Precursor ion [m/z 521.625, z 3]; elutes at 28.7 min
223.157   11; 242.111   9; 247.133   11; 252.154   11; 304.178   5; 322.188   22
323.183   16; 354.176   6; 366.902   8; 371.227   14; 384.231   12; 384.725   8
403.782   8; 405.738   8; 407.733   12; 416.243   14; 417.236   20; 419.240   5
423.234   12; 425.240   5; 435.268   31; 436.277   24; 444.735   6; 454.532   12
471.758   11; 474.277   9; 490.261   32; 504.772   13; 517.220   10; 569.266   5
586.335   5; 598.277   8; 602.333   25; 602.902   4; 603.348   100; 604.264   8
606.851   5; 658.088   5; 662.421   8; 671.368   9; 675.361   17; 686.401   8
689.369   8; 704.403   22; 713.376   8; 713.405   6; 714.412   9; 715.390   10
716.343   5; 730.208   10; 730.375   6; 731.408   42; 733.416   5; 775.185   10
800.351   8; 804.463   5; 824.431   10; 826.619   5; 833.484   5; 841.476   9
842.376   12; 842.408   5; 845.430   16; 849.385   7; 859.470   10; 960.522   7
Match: HLAIPATQQLTVDR, near certain
Mods: none
Elemental formula: C68H115N21O21
Calculated mass: 1561.8576 Da
Explained intensity: 39%
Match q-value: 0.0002
Observed mass: 1561.853 Da
Ion assignments: 490.261 y4 | 603.348 y5 | 731.408 y6 | 859.470 y7 | 713.405 y13++ | 322.188 b3 | 435.268 b4 | 704.403 b7 | 960.522 b9 | 304.178 b3-H2O | 686.401 b7-H2O | 407.733 b8-H2O++ | 471.758 b9-H2O++ | 223.157 a2

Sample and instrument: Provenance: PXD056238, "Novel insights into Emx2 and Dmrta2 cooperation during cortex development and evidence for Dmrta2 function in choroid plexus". This one is from Mus musculus. Protein digestion was performed with trypsin. Data acquired on timsTOF Pro.